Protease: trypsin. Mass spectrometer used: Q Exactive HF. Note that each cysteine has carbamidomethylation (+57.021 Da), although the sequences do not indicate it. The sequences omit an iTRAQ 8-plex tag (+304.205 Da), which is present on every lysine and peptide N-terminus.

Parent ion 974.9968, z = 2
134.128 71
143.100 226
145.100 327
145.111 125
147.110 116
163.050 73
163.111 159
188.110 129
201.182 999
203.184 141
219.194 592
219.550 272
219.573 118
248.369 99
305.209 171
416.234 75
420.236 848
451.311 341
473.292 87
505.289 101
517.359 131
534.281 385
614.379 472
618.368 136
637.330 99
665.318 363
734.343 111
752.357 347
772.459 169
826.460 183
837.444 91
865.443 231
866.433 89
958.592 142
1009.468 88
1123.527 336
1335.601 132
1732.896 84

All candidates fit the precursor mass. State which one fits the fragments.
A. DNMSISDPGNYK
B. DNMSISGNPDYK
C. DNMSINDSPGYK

Best fit: B
Matches (b and y ions) = 8 for A, 10 for B and 8 for C.

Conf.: 0.99
Assigned peaks: whole tag 305.209, b1 420.236, y1 451.311, b2 534.281, y2 614.379, a3 637.330, b3 665.318, b4-H2O 734.343, b4 752.357, y4 826.460, a5 837.444, b5 865.443, b7 1009.468, b8 1123.527, b10 1335.601